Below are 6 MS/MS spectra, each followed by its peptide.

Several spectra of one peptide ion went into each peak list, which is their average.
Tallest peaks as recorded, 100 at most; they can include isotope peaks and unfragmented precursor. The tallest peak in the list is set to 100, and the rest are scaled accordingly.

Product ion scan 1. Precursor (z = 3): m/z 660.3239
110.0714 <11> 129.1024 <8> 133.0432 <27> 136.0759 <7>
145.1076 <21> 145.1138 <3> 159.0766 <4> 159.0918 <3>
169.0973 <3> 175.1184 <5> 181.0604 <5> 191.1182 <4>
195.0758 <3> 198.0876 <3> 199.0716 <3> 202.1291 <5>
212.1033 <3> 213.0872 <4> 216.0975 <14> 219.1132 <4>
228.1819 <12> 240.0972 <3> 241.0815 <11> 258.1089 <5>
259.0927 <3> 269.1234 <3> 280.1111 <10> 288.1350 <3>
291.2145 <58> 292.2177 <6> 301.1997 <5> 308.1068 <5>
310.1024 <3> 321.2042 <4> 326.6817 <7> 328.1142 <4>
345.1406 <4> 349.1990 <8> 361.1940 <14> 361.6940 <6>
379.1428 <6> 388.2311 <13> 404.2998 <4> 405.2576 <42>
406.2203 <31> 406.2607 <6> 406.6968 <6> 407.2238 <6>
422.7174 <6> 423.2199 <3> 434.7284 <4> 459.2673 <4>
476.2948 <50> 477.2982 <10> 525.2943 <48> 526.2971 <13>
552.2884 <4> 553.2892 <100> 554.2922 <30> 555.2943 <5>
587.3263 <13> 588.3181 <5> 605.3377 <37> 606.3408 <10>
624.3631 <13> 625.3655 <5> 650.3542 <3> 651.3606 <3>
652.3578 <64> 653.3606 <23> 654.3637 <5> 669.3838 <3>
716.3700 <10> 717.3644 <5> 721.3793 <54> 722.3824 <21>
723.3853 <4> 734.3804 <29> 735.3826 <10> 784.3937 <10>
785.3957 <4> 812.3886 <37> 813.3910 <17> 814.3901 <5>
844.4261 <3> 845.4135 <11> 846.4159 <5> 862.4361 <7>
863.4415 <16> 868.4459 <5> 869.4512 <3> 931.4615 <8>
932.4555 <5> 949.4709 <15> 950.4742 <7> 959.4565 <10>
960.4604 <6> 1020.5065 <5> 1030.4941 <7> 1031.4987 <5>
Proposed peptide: [iTRAQ4plex]-GFGFVC[Carbamidomethyl]FASQEEANK[iTRAQ4plex] (0.99)
Fragment assignments:
291.21  y1 +K[iTRAQ4plex]
405.26  y2 +N
476.29  y3 +A
605.34  y4 +E
734.38  y5 +E
862.44  y6 +Q
949.47  y7 +S
1020.51  y8 +A
202.13  b1 +[iTRAQ4plex]-G
349.20  b2 +F
406.22  b3 +G
553.29  b4 +F
652.36  b5 +V
812.39  b6 +C[Carbamidomethyl]
959.46  b7 +F
1030.49  b8 +A
388.23  y2-17
459.27  y3-17
587.33  y4-18
716.37  y5-18
844.43  y6-18
845.41  y6-17
422.72  y6-18^2
931.46  y7-18
321.20  a2
525.29  a4
624.36  a5
784.39  a6
159.08  internal AS
191.12  internal FA-28
198.09  internal SQ-18
216.10  internal SQ
219.11  internal FA
240.10  internal QE-18
241.08  internal EE-18
258.11  internal QE
259.09  internal EE
280.11  internal C[Carbamidomethyl]F-28
308.11  internal C[Carbamidomethyl]F
345.14  internal SQE
379.14  internal C[Carbamidomethyl]FA
133.04  imm. C(cam)
145.11  tag ion
292.22  y1 iso1
406.26  y2 iso1
407.22  b3 iso1
423.22  y6-18^2 iso1
477.30  y3 iso1
526.30  a4 iso1
554.29  b4 iso1
555.29  b4 iso2
606.34  y4 iso1
625.37  a5 iso1
653.36  b5 iso1
654.36  b5 iso2
717.36  y5-18 iso1
735.38  y5 iso1
785.40  a6 iso1
813.39  b6 iso1
814.39  b6 iso2
846.42  y6-17 iso1
932.46  y7-18 iso1
950.47  y7 iso1
960.46  b7 iso1
1031.50  b8 iso1

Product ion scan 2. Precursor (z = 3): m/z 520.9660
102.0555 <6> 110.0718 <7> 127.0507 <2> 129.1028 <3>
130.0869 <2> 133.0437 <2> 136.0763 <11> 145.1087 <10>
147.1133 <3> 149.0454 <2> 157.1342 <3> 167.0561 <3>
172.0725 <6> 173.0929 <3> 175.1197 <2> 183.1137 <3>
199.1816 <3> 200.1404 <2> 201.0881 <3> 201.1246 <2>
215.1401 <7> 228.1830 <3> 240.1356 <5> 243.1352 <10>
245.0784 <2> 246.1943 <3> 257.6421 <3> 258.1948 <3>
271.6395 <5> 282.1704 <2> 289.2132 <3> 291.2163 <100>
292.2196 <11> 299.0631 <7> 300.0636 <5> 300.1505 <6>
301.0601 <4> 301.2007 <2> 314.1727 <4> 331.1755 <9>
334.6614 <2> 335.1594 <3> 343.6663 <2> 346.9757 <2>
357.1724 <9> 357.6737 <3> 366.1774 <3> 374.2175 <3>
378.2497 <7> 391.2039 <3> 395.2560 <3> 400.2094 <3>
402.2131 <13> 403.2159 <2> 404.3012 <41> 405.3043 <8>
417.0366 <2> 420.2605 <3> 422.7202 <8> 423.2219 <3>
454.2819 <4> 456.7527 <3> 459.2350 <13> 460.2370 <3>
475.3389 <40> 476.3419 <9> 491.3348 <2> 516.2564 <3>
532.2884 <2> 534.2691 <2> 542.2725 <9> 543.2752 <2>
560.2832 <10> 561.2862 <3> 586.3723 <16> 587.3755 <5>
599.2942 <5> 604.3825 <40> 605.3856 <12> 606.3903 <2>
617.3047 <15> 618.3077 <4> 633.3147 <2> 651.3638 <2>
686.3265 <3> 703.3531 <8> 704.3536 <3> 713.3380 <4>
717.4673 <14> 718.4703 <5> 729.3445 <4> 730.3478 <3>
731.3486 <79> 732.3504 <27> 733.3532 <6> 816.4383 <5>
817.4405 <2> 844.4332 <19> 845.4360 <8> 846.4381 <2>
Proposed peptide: [iTRAQ4plex]-GEAGTGNIIEAIK[iTRAQ4plex] (0.99)
Fragment assignments:
291.22  y1 +K[iTRAQ4plex]
404.30  y2 +I
475.34  y3 +A
604.38  y4 +E
717.47  y5 +I
331.18  b2 +[iTRAQ4plex]-GE
402.21  b3 +A
459.24  b4 +G
560.28  b5 +T
617.30  b6 +G
731.35  b7 +N
844.43  b8 +I
586.37  y4-18
542.27  b5-18
599.29  b6-18
713.34  b7-18
374.22  a3
532.29  a5
703.35  a7
816.44  a8
172.07  internal GN
173.09  internal EA-28
201.09  internal EA
215.14  internal IE-28
243.14  internal IE
314.17  internal IEA
102.06  imm. E
145.11  tag ion
292.22  y1 iso1
403.22  b3 iso1
405.30  y2 iso1
460.24  b4 iso1
476.34  y3 iso1
543.28  b5-18 iso1
561.29  b5 iso1
587.38  y4-18 iso1
605.39  y4 iso1
606.39  y4 iso2
618.31  b6 iso1
704.35  a7 iso1
718.47  y5 iso1
732.35  b7 iso1
733.35  b7 iso2
817.44  a8 iso1
845.44  b8 iso1
846.44  b8 iso2

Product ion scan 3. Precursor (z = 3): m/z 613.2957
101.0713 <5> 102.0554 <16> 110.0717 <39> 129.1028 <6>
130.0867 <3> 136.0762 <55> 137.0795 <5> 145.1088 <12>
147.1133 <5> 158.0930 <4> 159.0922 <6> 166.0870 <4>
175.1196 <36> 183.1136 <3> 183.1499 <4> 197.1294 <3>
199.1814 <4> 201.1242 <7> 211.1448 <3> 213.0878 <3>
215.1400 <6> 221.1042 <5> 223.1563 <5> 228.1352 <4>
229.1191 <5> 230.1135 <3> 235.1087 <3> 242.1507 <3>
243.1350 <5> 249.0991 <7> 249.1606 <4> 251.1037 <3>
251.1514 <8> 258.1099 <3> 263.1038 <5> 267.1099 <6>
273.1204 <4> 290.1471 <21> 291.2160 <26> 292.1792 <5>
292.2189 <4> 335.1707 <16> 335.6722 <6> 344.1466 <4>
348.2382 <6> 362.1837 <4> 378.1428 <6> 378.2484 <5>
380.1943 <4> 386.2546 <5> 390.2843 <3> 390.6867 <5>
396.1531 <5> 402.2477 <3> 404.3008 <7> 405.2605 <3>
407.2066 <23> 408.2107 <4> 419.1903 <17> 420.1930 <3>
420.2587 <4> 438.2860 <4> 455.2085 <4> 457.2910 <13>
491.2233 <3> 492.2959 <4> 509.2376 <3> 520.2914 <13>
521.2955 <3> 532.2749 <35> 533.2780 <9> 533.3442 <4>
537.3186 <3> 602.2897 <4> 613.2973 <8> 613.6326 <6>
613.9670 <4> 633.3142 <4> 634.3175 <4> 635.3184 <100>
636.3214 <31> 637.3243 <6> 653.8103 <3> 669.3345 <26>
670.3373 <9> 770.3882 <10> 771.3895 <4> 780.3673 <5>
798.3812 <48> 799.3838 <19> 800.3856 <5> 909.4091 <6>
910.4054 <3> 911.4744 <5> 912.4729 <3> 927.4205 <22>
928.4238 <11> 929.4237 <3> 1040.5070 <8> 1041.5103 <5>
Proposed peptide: [iTRAQ4plex]-FDLDYIEEHLEDR (0.99)
Fragment assignments:
175.12  y1 +R
290.15  y2 +D
419.19  y3 +E
532.27  y4 +L
669.33  y5 +H
335.17  y5^2
927.42  y7 +EE
602.29  y9^2 +YI
292.18  b1 +[iTRAQ4plex]-F
407.21  b2 +D
520.29  b3 +L
635.32  b4 +D
798.38  b5 +Y
911.47  b6 +I
1040.51  b7 +E
653.81  b9^2 +EH
158.09  y1-17
273.12  y2-17
390.69  y6-18^2
909.41  y7-18
455.21  y7-18^2
780.37  b5-18
492.30  a3
770.39  a5
613.30  p^3
201.12  internal DL-28
215.14  internal IE-28
223.16  internal HL-28
229.12  internal DL
243.14  internal IE
249.10  internal EH-18
251.15  internal HL
267.11  internal EH
344.15  internal DLD
362.18  internal EHL-18
378.14  internal EEH-18
380.19  internal EHL
396.15  internal EEH
509.24  internal IEEH
102.06  imm. E
110.07  imm. H
136.08  imm. Y
145.11  tag ion
137.08  imm. Y iso1
335.67  y5^2 iso1
408.21  b2 iso1
420.19  y3 iso1
521.30  b3 iso1
533.28  y4 iso1
613.63  p^3 iso1
613.97  p^3 iso2
636.32  b4 iso1
637.32  b4 iso2
670.34  y5 iso1
771.39  a5 iso1
799.38  b5 iso1
800.39  b5 iso2
910.41  y7-18 iso1
912.47  b6 iso1
928.42  y7 iso1
929.42  y7 iso2
1041.51  b7 iso1

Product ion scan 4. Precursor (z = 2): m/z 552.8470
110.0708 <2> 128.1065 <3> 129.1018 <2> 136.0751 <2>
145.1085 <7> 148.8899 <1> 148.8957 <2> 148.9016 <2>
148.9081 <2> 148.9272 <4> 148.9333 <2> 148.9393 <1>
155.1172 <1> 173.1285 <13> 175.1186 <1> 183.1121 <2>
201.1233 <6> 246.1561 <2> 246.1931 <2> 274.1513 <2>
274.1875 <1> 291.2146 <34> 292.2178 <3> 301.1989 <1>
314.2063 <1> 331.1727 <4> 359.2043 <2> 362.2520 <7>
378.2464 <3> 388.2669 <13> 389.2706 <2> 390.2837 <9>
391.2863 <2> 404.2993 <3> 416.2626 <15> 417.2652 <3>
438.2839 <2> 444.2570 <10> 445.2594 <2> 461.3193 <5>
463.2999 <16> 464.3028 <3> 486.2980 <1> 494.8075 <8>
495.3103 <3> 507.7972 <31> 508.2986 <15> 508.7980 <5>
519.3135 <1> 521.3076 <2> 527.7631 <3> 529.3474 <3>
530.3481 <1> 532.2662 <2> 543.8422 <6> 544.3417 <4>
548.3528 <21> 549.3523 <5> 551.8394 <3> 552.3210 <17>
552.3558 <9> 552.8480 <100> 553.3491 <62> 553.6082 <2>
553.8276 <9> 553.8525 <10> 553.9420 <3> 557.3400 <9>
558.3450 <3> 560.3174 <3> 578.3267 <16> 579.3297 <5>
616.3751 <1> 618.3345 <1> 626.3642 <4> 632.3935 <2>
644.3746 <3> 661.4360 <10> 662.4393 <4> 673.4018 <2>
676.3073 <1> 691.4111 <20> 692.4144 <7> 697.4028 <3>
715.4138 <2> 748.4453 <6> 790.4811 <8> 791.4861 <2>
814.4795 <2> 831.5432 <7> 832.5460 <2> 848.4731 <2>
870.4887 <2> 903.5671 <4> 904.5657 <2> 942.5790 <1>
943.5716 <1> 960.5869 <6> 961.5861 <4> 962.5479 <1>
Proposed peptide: [iTRAQ4plex]-EGLISAVK[iTRAQ4plex] (0.99)
Fragment assignments:
291.21  y1 +K[iTRAQ4plex]
390.28  y2 +V
461.32  y3 +A
548.35  y4 +S
661.44  y5 +I
831.54  y7 +GL
274.15  b1 +[iTRAQ4plex]-E
331.17  b2 +G
444.26  b3 +L
557.34  b4 +I
644.37  b5 +S
715.41  b6 +A
814.48  b7 +V
274.19  y1-17
530.35  y4-18
626.36  b5-18
697.40  b6-18
246.16  a1
529.35  a4
616.38  a5
543.84  p-18^2
552.85  p^2
314.21  internal LIS
145.11  tag ion
292.22  y1 iso1
391.29  y2 iso1
445.26  b3 iso1
544.34  p-18^2 iso1
549.35  y4 iso1
553.35  p^2 iso1
553.85  p^2 iso2
558.35  b4 iso1
662.44  y5 iso1
832.55  y7 iso1

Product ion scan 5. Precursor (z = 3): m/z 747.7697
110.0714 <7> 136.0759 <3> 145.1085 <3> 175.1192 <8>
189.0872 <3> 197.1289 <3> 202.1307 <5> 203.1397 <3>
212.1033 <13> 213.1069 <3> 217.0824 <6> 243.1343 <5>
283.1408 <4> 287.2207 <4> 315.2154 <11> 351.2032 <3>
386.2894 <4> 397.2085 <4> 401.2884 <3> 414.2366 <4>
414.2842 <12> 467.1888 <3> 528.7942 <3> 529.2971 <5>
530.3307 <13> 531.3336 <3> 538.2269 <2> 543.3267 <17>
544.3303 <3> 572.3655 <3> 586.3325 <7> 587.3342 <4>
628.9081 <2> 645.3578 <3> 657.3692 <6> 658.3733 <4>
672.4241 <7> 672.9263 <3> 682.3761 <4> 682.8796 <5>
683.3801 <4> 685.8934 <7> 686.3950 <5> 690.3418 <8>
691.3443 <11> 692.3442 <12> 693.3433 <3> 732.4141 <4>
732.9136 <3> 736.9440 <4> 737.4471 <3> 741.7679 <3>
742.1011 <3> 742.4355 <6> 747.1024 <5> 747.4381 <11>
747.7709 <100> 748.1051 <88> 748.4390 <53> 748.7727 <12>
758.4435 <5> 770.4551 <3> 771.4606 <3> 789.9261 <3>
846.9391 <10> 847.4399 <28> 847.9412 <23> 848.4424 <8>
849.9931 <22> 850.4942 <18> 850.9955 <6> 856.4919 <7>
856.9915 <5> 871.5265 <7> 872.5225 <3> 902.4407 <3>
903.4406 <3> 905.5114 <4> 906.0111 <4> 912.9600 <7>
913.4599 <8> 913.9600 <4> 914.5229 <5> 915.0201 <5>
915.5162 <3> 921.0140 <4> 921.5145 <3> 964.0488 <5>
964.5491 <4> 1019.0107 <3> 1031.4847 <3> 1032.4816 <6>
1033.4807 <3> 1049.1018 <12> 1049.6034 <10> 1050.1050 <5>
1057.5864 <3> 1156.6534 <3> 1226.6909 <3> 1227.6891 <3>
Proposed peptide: [iTRAQ4plex]-GLVEPEESLK[iTRAQ4plex]IIDEIIR (0.99)
Fragment assignments:
175.12  y1 +R
401.29  y3 +II
530.33  y4 +E
645.36  y5 +D
758.44  y6 +I
871.53  y7 +I
572.37  y8^2 +K[iTRAQ4plex]
628.91  y9^2 +L
672.42  y10^2 +S
736.94  y11^2 +E
849.99  y13^2 +PE
914.52  y14^2 +E
964.05  y15^2 +V
202.13  b1 +[iTRAQ4plex]-G
315.22  b2 +L
414.28  b3 +V
543.33  b4 +E
685.89  b10^2
742.44  b11^2 +I
856.49  b13^2 +ID
921.01  b14^2 +E
905.51  y14-18^2
287.22  a2
386.29  a3
741.77  p-18^3
747.77  p^3
145.11  tag ion
531.33  y4 iso1
544.33  b4 iso1
672.93  y10^2 iso1
686.40  b10^2 iso1
737.45  y11^2 iso1
742.10  p-18^3 iso1
748.11  p^3 iso1
748.44  p^3 iso2
748.77  p^3 iso3
850.49  y13^2 iso1
851.00  y13^2 iso2
856.99  b13^2 iso1
872.52  y7 iso1
906.01  y14-18^2 iso1
915.02  y14^2 iso1
915.52  y14^2 iso2
921.51  b14^2 iso1
964.55  y15^2 iso1

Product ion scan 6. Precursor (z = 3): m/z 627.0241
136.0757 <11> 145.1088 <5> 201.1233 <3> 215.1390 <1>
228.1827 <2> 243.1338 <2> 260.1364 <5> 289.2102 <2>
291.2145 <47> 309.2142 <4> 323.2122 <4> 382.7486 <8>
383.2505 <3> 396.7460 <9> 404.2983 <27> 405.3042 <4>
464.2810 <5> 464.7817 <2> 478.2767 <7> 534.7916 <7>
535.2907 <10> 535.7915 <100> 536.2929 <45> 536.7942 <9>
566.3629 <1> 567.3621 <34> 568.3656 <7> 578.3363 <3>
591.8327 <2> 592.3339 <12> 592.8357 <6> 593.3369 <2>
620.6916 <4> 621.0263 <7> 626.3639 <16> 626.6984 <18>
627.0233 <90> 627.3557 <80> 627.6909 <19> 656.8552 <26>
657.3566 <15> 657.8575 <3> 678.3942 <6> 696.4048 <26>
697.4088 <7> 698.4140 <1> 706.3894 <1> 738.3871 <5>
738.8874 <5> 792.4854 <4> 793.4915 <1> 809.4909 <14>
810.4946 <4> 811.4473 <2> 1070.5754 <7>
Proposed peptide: [iTRAQ4plex]-DK[iTRAQ4plex]LFYDIEYIK[iTRAQ4plex] (0.99)
Fragment assignments:
291.21  y1 +K[iTRAQ4plex]
404.30  y2 +I
567.36  y3 +Y
696.40  y4 +E
809.49  y5 +I
260.14  b1 +[iTRAQ4plex]-D
323.21  b3^2 +K[iTRAQ4plex]L
792.49  b4 +F
396.75  b4^2
478.28  b5^2 +Y
1070.58  b6 +D
535.79  b6^2
592.33  b7^2 +I
656.86  b8^2 +E
738.39  b9^2 +Y
678.39  y4-18
535.29  y7-18^2
621.03  p-18^3
627.02  p^3
215.14  internal IE-28
243.13  internal IE
136.08  imm. Y
145.11  tag ion
405.30  y2 iso1
536.29  b6^2 iso1
536.79  b6^2 iso2
568.37  y3 iso1
592.84  b7^2 iso1
593.34  b7^2 iso2
627.36  p^3 iso1
627.69  p^3 iso2
657.36  b8^2 iso1
657.86  b8^2 iso2
697.41  y4 iso1
698.41  y4 iso2
738.89  b9^2 iso1
793.49  b4 iso1
810.49  y5 iso1

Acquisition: The origin of the sample is Plasmodium falciparum. The data were collected using HCD fragmentation.